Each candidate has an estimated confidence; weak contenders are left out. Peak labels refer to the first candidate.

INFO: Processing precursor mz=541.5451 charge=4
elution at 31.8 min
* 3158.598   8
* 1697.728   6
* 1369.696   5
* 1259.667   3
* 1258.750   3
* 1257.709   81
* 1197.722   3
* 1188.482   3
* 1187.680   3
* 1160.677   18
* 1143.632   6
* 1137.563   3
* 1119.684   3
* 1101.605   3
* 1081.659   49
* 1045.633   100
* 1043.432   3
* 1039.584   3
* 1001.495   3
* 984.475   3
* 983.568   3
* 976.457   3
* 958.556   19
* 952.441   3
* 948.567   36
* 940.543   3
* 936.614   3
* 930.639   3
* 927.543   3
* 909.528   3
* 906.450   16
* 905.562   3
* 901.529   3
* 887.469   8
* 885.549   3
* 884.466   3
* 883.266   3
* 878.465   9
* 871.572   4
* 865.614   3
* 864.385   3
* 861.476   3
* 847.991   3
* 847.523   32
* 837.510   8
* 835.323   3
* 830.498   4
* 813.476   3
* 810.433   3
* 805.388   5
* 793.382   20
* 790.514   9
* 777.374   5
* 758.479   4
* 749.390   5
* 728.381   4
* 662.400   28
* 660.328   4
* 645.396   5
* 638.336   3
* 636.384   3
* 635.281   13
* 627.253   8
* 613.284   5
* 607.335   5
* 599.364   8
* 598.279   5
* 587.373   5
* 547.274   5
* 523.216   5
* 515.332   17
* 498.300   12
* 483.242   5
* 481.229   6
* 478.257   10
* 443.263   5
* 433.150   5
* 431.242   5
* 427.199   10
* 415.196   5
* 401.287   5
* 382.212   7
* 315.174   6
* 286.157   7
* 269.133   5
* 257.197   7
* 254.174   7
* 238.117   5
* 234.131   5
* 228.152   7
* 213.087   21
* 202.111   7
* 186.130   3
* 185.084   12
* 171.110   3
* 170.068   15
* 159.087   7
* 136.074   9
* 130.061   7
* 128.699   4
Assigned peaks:
136.07 → Imm-Y
159.09 → a1
213.09 → internal PD
401.29 → y3
427.20 → b3-NH3
478.26 → internal KWY
498.30 → y4-NH3
515.33 → y4
613.28 → b4-NH3
645.40 → y5-NH3
662.40 → y5
790.51 → y6
793.38 → b5
830.50 → y7-NH3
847.52 → y7
878.47 → a6
906.45 → b6
948.57 → y8
1045.63 → y9
1143.63 → y10-NH3
1160.68 → y10
1257.71 → y11
Best match: WEKWYIPDPTGKFNLIR
Certainty: very strong, 99%
Mods: none; Molecular formula: C105H151N25O25; Monoisotopic mass: 2162.1313 Da; Precursor mass error: +9.2 ppm; Share of listed intensity explained: 52%; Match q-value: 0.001; Protein match: Glycosyltransferase 8 domain-containing protein 1 (GLT8D1, Q68CQ7); Species: Homo sapiens; Precursor neutral mass: 2162.151 Da

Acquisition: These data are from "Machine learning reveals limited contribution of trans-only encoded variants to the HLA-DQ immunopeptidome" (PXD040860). The material is from Homo sapiens. Sample conditions: run type: fraction series; strain: IHW09023; material: HLA-homozygous B lymphoblastoid cells; medium: RPMI with 15% fetal bovine serum and sodium pyruvate; extract: HLA-DQ-bound peptides (SPVL3 antibody affinity eluate); fraction: RP-HPLC fraction 24. Sample preparation did not include digestion with a protease. For these measurements the instrument was TripleTOF 5600.